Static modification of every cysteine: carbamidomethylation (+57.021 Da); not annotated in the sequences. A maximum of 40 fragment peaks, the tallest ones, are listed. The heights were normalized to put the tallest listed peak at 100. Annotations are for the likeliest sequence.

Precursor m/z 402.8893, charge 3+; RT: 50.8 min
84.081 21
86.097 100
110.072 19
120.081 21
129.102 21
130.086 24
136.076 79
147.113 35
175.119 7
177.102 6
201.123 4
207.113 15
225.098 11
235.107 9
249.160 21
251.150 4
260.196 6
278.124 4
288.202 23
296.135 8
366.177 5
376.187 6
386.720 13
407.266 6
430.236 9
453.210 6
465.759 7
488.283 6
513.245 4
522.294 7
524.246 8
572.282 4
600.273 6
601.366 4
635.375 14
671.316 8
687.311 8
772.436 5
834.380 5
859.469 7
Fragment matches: 86.097 -> immonium L/I | 136.076 -> immonium Y | 147.113 -> y(1) | 130.086 -> y(1)-NH3 | 120.081 -> immonium F | 249.160 -> a(2) | 129.102 -> y(1)-H2O | 84.081 -> immonium K-NH3 | 110.072 -> immonium H | 207.113 -> internal-YA-CO | 635.375 -> y(5) | 386.720 -> y(6)^2+ | 225.098 -> internal-SH | 430.236 -> y(7)^2+ | 235.107 -> internal-YA | 296.135 -> internal-ASH | 859.469 -> y(7) | 465.759 -> y(8)^2+ | 522.294 -> y(4) | 407.266 -> y(3) | 260.196 -> y(2) | 453.210 -> internal-SHID | 376.187 -> internal-IDF | 772.436 -> y(6) | 366.177 -> internal-HID | 513.245 -> internal-HIDF | 572.282 -> b(5) | 278.124 -> internal-ASH-H2O | 251.150 -> internal-HI
Peptide matches:
  LYASHIDFIK [99%]
PTMs: none; Calculated mass: 1205.6445 Da; Precursor mass error: +1.3 ppm; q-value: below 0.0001

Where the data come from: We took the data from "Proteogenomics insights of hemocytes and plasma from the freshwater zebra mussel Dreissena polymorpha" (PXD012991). Sample species: Dreissena polymorpha. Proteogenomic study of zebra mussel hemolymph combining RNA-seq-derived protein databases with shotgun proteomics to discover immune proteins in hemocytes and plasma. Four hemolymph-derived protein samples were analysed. Proteolysis: trypsin. Acquisition was done on Q Exactive.